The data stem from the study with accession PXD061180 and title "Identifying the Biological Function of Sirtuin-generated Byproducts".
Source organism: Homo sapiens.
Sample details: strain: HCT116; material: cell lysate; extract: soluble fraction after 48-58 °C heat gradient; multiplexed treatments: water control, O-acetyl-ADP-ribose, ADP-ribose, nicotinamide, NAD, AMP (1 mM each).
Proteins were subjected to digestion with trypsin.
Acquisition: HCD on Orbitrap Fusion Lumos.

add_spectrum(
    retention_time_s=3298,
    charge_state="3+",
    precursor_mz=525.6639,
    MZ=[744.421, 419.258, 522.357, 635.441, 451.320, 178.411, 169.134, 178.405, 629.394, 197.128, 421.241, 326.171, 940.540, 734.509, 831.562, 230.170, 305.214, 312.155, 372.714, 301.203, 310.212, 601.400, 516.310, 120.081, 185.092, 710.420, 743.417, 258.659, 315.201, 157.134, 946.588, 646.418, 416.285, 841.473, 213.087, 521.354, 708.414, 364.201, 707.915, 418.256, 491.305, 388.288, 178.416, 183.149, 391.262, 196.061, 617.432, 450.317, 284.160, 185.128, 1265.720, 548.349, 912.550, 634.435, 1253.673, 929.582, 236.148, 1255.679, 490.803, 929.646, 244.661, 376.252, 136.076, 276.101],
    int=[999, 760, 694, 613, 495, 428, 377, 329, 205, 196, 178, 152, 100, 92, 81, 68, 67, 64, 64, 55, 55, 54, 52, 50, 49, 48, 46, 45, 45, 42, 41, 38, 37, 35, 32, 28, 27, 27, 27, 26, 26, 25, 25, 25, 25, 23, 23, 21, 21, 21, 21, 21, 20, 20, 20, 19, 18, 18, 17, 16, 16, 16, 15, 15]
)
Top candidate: (+304.21)-NPLDPVLAK(+304.21), 0.99
Modifications: a TMTpro tag on the N-terminus and a TMTpro tag on K9
Elemental formula: C60[13C]14H125N13[15N]4O19
Calculated mass: 1573.9689 Da
Precursor mass error: +0.6 ppm
Matched intensity: 74%
From protein: Leucine-rich repeat-containing protein 59 (LRRC59, Q96AG4)
Residues: 118-126
Peptide ends: one end was not made by the enzyme
Order not shown by the fragments: none
Peak labels:
mz,ion
157.134,int LA-CO
169.134,int PV-CO
185.092,int DP-CO
185.128,int LA
197.128,int PV
213.087,int DP
305.214,whole tag
310.212,int PVL
312.155,int DPV
326.171,int PLD
391.262,a1
416.285,y5^2
419.258,b1
451.320,y1
516.310,b2
522.357,y2
601.400,a3
617.432,y3-H2O
629.394,b3
635.441,y3
734.509,y4
744.421,b4
831.562,y5
841.473,b5
912.550,a6
940.540,b6
946.588,y6